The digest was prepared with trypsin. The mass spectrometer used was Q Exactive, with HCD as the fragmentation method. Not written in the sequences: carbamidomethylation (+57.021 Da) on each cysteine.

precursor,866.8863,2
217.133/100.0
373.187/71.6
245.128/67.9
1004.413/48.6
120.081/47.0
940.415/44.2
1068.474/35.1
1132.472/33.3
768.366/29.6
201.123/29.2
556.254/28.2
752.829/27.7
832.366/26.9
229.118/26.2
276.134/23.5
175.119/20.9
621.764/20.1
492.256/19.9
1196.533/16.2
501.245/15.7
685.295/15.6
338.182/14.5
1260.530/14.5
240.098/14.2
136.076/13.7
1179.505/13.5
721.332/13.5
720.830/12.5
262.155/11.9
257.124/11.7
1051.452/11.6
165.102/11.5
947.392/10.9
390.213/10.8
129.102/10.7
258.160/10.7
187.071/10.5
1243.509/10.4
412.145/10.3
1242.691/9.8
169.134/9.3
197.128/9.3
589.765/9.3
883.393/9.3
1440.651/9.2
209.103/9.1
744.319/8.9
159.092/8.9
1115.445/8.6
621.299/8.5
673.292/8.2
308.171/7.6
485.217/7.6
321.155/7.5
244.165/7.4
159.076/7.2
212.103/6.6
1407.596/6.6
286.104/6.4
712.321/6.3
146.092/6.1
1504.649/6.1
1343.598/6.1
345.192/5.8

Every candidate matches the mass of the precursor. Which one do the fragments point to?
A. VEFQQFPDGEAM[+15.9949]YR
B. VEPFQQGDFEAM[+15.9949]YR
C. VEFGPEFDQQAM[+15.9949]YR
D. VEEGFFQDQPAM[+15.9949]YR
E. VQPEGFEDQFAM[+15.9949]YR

Option B, VEPFQQGDFEAM[+15.9949]YR.

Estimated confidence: secure
What each peak is:
217.133: internal-PF-CO
373.187: internal-PFQ
245.128: internal-PF
1004.413: y8
120.081: Imm-F
940.415: y8-CH4SO
1068.474: y9-CH4SO
1132.472: y9
768.366: b7-H2O
201.123: a2
556.254: y4
752.829: y12^2+
832.366: y6
229.118: b2
276.134: internal-FQ
175.119: y1
621.764: y10-H2O^2+
492.256: y4-CH4SO
1196.533: y10-CH4SO
501.245: internal-PFQQ
685.295: y5
338.182: y2
1260.530: y10
136.076: Imm-Y
721.332: y12-CH4SO^2+ M+1
720.830: y12-CH4SO^2+
257.124: internal-QQ
947.392: y7
1243.509: y10-NH3
883.393: b8-H2O
1440.651: y12-CH4SO
744.319: y12-NH3^2+
1115.445: y9-NH3
621.299: y5-CH4SO
673.292: internal-PFQQGD
485.217: y3
321.155: y2-NH3
1407.596: y11
1504.649: y12
1343.598: y11-CH4SO